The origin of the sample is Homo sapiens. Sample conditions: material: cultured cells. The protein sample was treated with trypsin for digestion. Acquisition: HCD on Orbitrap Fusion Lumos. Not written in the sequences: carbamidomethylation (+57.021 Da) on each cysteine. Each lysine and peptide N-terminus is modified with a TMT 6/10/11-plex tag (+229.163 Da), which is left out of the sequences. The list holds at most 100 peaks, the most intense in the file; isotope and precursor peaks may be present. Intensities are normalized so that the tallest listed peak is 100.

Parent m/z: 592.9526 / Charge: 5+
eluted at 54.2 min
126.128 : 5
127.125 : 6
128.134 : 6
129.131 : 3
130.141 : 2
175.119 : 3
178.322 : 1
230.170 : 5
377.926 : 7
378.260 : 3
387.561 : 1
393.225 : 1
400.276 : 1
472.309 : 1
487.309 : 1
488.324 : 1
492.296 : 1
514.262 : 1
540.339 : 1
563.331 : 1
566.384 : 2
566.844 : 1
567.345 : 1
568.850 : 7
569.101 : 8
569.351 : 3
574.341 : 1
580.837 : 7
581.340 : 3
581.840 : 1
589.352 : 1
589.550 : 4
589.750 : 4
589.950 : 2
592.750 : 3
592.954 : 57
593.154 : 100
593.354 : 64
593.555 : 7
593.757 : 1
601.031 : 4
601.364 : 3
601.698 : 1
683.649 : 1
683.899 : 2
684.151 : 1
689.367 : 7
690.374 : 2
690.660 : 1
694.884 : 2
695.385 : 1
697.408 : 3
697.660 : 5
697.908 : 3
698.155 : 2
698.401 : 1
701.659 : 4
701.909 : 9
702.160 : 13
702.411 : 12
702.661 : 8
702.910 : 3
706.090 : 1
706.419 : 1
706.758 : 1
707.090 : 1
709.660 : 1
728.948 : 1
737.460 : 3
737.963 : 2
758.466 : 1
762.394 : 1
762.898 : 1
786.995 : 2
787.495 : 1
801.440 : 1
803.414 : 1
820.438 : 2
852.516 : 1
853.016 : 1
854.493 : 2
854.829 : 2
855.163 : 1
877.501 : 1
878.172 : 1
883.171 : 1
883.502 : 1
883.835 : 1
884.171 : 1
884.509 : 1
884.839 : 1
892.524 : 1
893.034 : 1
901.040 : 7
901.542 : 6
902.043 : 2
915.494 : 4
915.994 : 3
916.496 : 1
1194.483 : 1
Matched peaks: 175.119 = y1 +R, 566.384 = y5++, 377.926 = y5+++, 737.460 = y8++ +NLD, 786.995 = y9++ +V, 852.516 = y10++ +M, 901.040 = y11++ +P, 601.031 = y11+++, 854.493 = y16+++, 400.276 = b2 +GL, 487.309 = b3 +S, 574.341 = b4 +S, 689.367 = b5 +D, 803.414 = b6 +N, 580.837 = b7++ +K, 694.884 = b9++ +PM, 801.440 = b11++ +VN, 915.494 = b13++ +LD, 728.948 = y8-NH3++, 892.524 = y11-NH3++, 589.352 = prec-H2O^5, 589.550 = prec-NH3^5, 592.954 = prec^5, 230.170 = tag ion, 126.128 = reporter, 127.125 = reporter, 128.134 = reporter, 129.131 = reporter, 130.141 = reporter, 378.260 = y5+++ iso1, 581.340 = b7++ iso1, 581.840 = b7++ iso2, 589.750 = prec-NH3^5 iso1, 589.950 = prec-NH3^5 iso2, 593.154 = prec^5 iso1, 593.354 = prec^5 iso2, 593.555 = prec^5 iso3, 601.364 = y11+++ iso1, 601.698 = y11+++ iso2, 690.374 = b5 iso1, 695.385 = b9++ iso1, 737.963 = y8++ iso1, 787.495 = y9++ iso1, 853.016 = y10++ iso1, 854.829 = y16+++ iso1, 855.163 = y16+++ iso2, 893.034 = y11-NH3++ iso1, 901.542 = y11++ iso1, 902.043 = y11++ iso2, 915.994 = b13++ iso1, 916.496 = b13++ iso2
Rank 1: GLSSDNKPMVNLDKLKER
Assignment confidence: confident
PTMs: only the fixed ones
Formula: C118[13C]16H230N30[15N]4O37S
Calculated mass: 2959.7300 Da
Error: -1.1 ppm
Bond coverage: 12 of 17
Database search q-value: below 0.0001
From protein: SAP domain-containing ribonucleoprotein (SARNP, P82979)
Residues: 136-153
Neutral mass: 2959.727 Da